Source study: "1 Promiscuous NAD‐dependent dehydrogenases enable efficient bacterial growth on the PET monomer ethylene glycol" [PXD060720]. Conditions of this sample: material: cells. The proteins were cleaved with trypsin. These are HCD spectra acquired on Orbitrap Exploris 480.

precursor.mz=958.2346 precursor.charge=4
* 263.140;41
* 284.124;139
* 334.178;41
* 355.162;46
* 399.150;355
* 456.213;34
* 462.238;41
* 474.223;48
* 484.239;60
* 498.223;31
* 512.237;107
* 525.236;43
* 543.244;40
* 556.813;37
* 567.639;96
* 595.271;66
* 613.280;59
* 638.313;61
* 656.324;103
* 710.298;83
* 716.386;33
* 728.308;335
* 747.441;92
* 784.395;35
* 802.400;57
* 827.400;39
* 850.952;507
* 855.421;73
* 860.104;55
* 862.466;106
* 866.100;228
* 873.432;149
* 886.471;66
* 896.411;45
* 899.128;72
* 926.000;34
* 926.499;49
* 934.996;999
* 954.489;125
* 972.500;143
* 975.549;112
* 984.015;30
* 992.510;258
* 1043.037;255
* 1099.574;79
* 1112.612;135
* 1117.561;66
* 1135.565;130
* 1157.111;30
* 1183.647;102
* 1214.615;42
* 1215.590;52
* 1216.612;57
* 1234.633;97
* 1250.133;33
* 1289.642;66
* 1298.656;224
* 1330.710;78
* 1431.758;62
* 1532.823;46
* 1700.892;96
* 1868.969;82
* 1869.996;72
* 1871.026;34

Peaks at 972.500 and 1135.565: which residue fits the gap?
The residue matching the gap of 163.065 is tyrosine (Y), residue mass 163.063.

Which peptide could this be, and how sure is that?
N[Deamidated]GSITSIQAVYVPADDLTDPAPATTFAHLDATTVLSR
Confidence in the match: 98%

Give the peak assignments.
747.441	y7
862.466	y8
975.549	y9
1112.612	y10
556.813	y10++
1183.647	y11
1330.710	y12
1431.758	y13
716.386	y13++
1532.823	y14
1700.892	y16
850.952	y16++
567.639	y16+++
886.471	y17++
1868.969	y18
934.996	y18++
992.510	y19++
1043.037	y20++
1099.574	y21++
1157.111	y22++
1214.615	y23++
1250.133	y24++
1298.656	y25++
866.100	y25+++
899.128	y26+++
474.223	b5
802.400	b8
873.432	b9
972.500	b10
1135.565	b11
1234.633	b12
926.000	y18-H2O++
926.499	y18-NH3++
984.015	y19-NH3++
1289.642	y25-H2O++
355.162	b4-H2O
456.213	b5-H2O
543.244	b6-H2O
656.324	b7-H2O
784.395	b8-H2O
855.421	b9-H2O
954.489	b10-H2O
1117.561	b11-H2O
1216.612	b12-H2O
263.140	internal VY
284.124	internal PAD
334.178	internal AVY
399.150	internal PADD
462.238	internal QAVY
512.237	internal PADDL
613.280	internal PADDLT